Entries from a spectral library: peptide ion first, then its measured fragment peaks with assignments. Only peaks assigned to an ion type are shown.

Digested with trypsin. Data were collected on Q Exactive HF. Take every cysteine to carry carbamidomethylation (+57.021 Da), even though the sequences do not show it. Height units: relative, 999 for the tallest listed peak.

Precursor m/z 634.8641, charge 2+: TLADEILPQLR
ion at 1054.586, 402 (y9)
ion at 1036.580, 12 (y9-H2O)
ion at 983.550, 207 (y8)
ion at 868.524, 190 (y7)
ion at 850.513, 28 (y7-H2O)
ion at 739.482, 205 (y6)
ion at 643.330, 12 (b6)
ion at 626.398, 280 (y5)
ion at 625.321, 16 (b6-H2O)
ion at 609.371, 27 (y5-NH3)
ion at 530.245, 33 (b5)
ion at 513.314, 452 (y4)
ion at 512.233, 32 (b5-H2O)
ion at 502.253, 11 (a5)
ion at 496.287, 119 (y4-NH3)
ion at 429.197, 55 (internal-LADE)
ion at 416.262, 16 (y3)
ion at 401.204, 47 (b4)
ion at 383.191, 29 (b4-H2O)
ion at 358.160, 36 (internal-DEI)
ion at 339.203, 39 (internal-LPQ)
ion at 316.113, 87 (internal-ADE)
ion at 300.155, 31 (internal-LAD)
ion at 288.203, 18 (y2)
ion at 286.176, 44 (b3)
ion at 271.173, 11 (y2-NH3)
ion at 268.165, 16 (b3-H2O)
ion at 245.076, 48 (internal-DE)
ion at 243.133, 14 (internal-EI)
ion at 226.118, 59 (internal-PQ)
ion at 215.139, 410 (b2)
ion at 197.127, 23 (b2-H2O)
ion at 187.144, 999 (a2)
ion at 187.071, 64 (internal-AD)
ion at 185.129, 15 (internal-LA)
ion at 175.119, 93 (y1)
ion at 159.076, 16 (internal-AD-CO)
ion at 157.134, 12 (internal-LA-CO)
ion at 102.055, 19 (imm(E))
ion at 101.071, 68 (imm(Q))
Match probability: 99%

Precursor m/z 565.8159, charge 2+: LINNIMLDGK
ion at 1017.537, 14 (y9)
ion at 904.453, 124 (y8)
ion at 887.427, 34 (y8-NH3)
ion at 790.413, 32 (y7)
ion at 676.368, 60 (y6)
ion at 563.285, 169 (y5)
ion at 545.277, 17 (y5-H2O)
ion at 455.260, 31 (b4)
ion at 438.235, 20 (b4-NH3)
ion at 432.245, 114 (y4)
ion at 414.232, 18 (y4-H2O)
ion at 360.158, 19 (internal-MLD)
ion at 359.174, 25 (internal-NIM)
ion at 342.176, 211 (internal-INN)
ion at 341.217, 20 (b3)
ion at 319.161, 140 (y3)
ion at 301.151, 26 (y3-H2O)
ion at 245.131, 34 (internal-IM)
ion at 229.093, 153 (internal-NN)
ion at 228.134, 53 (internal-IN)
ion at 227.175, 107 (b2)
ion at 217.137, 32 (internal-IM-CO)
ion at 204.134, 185 (y2)
ion at 201.098, 17 (internal-NN-CO)
ion at 200.139, 22 (internal-IN-CO)
ion at 199.180, 602 (a2)
ion at 187.108, 13 (y2-NH3)
ion at 186.124, 30 (y2-H2O)
ion at 147.113, 42 (y1)
ion at 130.086, 20 (y1-NH3)
ion at 129.102, 59 (y1-H2O)
ion at 104.053, 30 (imm(M))
ion at 88.040, 13 (imm(D))
ion at 87.056, 27 (imm(N))
ion at 86.097, 999 (imm(L/I))
ion at 84.081, 39 (imm(K-NH3))
Match probability: 90%
Not ruled out: LINNIMIDGK (confidence 10%)

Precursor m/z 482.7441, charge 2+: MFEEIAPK
ion at 833.438, 65 (y7)
ion at 686.368, 129 (y6)
ion at 557.325, 56 (y5)
ion at 519.244, 28 (internal-FEEI)
ion at 428.285, 61 (y4)
ion at 406.160, 105 (internal-FEE)
ion at 372.176, 90 (internal-EEI)
ion at 354.165, 22 (internal-EEI-H2O)
ion at 315.203, 192 (y3)
ion at 282.181, 15 (internal-IAP)
ion at 279.116, 28 (b2)
ion at 277.118, 114 (internal-FE)
ion at 259.093, 98 (internal-EE)
ion at 251.121, 538 (a2)
ion at 249.123, 59 (internal-FE-CO)
ion at 244.165, 635 (y2)
ion at 243.134, 75 (internal-EI)
ion at 241.080, 16 (internal-EE-H2O)
ion at 231.096, 59 (internal-EE-CO)
ion at 226.155, 121 (y2-H2O)
ion at 215.139, 102 (internal-EI-CO)
ion at 169.098, 94 (internal-AP)
ion at 147.113, 204 (y1)
ion at 141.102, 25 (internal-AP-CO)
ion at 130.086, 75 (y1-NH3)
ion at 129.102, 187 (y1-H2O)
ion at 120.081, 400 (imm(F))
ion at 104.053, 678 (imm(M))
ion at 102.055, 89 (imm(E))
ion at 101.108, 14 (imm(K))
ion at 86.097, 999 (imm(L/I))
ion at 84.081, 171 (imm(K-NH3))
ion at 84.045, 64 (imm(E-H2O))
ion at 70.066, 235 (imm(P))
Match probability: 99%

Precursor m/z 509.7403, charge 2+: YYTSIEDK
ion at 855.396, 17 (y7)
ion at 692.340, 81 (y6)
ion at 591.290, 19 (y5)
ion at 504.262, 14 (y4)
ion at 391.182, 29 (y3)
ion at 373.171, 66 (y3-H2O)
ion at 327.132, 16 (b2)
ion at 299.138, 233 (a2)
ion at 262.140, 107 (y2)
ion at 245.113, 13 (y2-NH3)
ion at 244.129, 23 (y2-H2O)
ion at 243.133, 25 (internal-IE)
ion at 215.139, 20 (internal-IE-CO)
ion at 201.123, 75 (internal-SI)
ion at 189.087, 20 (internal-TS)
ion at 183.112, 29 (internal-SI-H2O)
ion at 173.128, 64 (internal-SI-CO)
ion at 147.113, 163 (y1)
ion at 136.076, 999 (imm(Y))
ion at 130.086, 58 (y1-NH3)
ion at 129.102, 169 (y1-H2O)
ion at 102.055, 83 (imm(E))
ion at 86.097, 675 (imm(L/I))
ion at 84.081, 145 (imm(K-NH3))
ion at 84.045, 83 (imm(E-H2O))
ion at 74.061, 63 (imm(T))
Match probability: 99%

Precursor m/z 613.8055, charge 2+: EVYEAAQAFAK
ion at 998.477, 70 (y9)
ion at 835.435, 62 (y8)
ion at 706.383, 181 (y7)
ion at 645.292, 53 (b6-H2O)
ion at 635.346, 66 (y6)
ion at 436.255, 66 (y4)
ion at 374.171, 50 (b3-H2O)
ion at 365.219, 58 (y3)
ion at 293.111, 48 (internal-YE)
ion at 265.117, 58 (internal-YE-CO)
ion at 229.119, 79 (b2)
ion at 201.123, 411 (a2)
ion at 147.113, 245 (y1)
ion at 136.075, 999 (imm(Y))
ion at 130.086, 102 (y1-NH3)
ion at 129.102, 230 (y1-H2O)
ion at 120.081, 258 (imm(F))
ion at 102.055, 97 (a1)
Match probability: 99%

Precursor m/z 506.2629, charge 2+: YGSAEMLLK
ion at 848.454, 75 (y8)
ion at 830.443, 15 (y8-H2O)
ion at 791.433, 40 (y7)
ion at 704.402, 22 (y6)
ion at 633.361, 29 (y5)
ion at 504.321, 32 (y4)
ion at 419.156, 30 (internal-SAEM)
ion at 374.174, 17 (internal-EML)
ion at 373.280, 53 (y3)
ion at 345.140, 24 (internal-GSAE)
ion at 332.126, 29 (internal-AEM)
ion at 308.124, 13 (b3)
ion at 288.118, 50 (internal-SAE)
ion at 261.090, 16 (internal-EM)
ion at 260.197, 87 (y2)
ion at 245.131, 15 (internal-ML)
ion at 242.186, 12 (y2-H2O)
ion at 221.092, 120 (b2)
ion at 201.087, 21 (internal-AE)
ion at 193.097, 80 (a2)
ion at 159.076, 24 (internal-SA)
ion at 147.113, 126 (y1)
ion at 136.076, 999 (imm(Y))
ion at 131.081, 29 (internal-SA-CO)
ion at 130.086, 63 (y1-NH3)
ion at 129.102, 79 (y1-H2O)
ion at 86.097, 122 (imm(L/I))
ion at 84.081, 45 (imm(K-NH3))
Match probability: 99%